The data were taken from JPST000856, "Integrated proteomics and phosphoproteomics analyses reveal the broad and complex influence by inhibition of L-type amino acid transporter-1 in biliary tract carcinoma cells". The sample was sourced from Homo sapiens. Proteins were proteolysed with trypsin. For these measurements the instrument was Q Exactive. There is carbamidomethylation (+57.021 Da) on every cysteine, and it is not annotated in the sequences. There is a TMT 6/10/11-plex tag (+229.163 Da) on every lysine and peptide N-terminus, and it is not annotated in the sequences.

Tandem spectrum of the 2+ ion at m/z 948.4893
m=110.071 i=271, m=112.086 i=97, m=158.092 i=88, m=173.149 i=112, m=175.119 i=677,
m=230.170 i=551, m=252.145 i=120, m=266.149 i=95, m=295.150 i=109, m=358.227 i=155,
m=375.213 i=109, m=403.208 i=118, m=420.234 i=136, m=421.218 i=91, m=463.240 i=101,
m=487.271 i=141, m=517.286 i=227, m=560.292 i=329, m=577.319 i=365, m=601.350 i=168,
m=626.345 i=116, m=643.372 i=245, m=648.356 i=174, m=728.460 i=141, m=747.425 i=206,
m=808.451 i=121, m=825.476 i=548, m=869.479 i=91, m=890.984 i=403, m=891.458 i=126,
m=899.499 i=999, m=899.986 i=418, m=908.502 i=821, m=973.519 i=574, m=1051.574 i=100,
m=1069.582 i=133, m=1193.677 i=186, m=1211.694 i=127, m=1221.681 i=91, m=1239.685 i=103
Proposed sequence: QERLS[Phospho]PEVAPPAHR (confidence 0.99)
Monoisotopic mass: 1894.9618 Da | Share of listed intensity explained: 63% | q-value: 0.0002 | Protein match: Smad nuclear-interacting protein 1 (SNIP1, Q8TAD8) | Location: 31-44 | Species: Homo sapiens | Residues whose order the peaks leave open: L4-S5, P6-E7, P10-H13
Labelled peaks: {"175.119": "y1", "577.319": "y5", "648.356": "y6", "747.425": "y7", "973.519": "y9", "358.227": "b1", "487.271": "b2", "643.372": "b3", "158.092": "y1-NH3", "295.150": "y2-NH3", "463.240": "y4-NH3", "560.292": "y5-NH3", "626.345": "b3-NH3", "825.476": "b5-H3PO4", "1051.574": "b7-H3PO4", "1221.681": "b9-H3PO4", "899.499": "precursor-H3PO4^2", "266.149": "int. APP", "403.208": "int. PPAH", "110.071": "imm(H)", "112.086": "imm(R-NH3)", "230.170": "cleaved tag"}